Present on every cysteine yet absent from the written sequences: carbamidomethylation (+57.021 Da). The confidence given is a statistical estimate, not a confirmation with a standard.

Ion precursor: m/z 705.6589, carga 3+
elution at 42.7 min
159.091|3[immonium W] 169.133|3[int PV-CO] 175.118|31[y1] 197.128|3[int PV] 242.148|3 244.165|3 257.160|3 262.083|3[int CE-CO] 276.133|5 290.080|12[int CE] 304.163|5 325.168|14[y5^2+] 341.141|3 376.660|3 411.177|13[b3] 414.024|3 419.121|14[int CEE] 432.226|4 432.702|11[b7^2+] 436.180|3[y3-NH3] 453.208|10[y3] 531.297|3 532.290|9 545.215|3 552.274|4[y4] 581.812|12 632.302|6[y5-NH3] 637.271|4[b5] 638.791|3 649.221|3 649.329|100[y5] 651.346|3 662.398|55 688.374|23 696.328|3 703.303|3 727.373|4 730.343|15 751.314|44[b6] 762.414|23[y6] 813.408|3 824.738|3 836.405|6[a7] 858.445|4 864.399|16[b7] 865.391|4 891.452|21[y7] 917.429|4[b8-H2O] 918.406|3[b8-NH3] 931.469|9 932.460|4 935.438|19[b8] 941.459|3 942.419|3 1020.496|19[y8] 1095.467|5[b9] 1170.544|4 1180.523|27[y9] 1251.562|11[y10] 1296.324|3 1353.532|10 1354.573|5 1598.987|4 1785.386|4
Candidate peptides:
- HSWPENLACEELPVYDR 0.99
Theoretical neutral mass: 2113.9527 Da
Mass error: +1.0 ppm
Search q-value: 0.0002
Protein: Secreted frizzled-related protein 3 (FRZB, Q92765)
Location: 128-144
Organism: Homo sapiens
Observed mass: 2113.955 Da
Residues whose order the peaks leave open: H1-W3, P4-E5, Y15-D16

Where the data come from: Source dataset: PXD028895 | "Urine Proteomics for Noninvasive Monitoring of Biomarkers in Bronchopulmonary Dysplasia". Material from Homo sapiens was analysed. Sample conditions: material: urine; time: within 72 hours of birth; extract: MStern Blotting tryptic digest. Proteolytic enzyme: trypsin. Mass spectrometer Q Exactive, fragmentation HCD.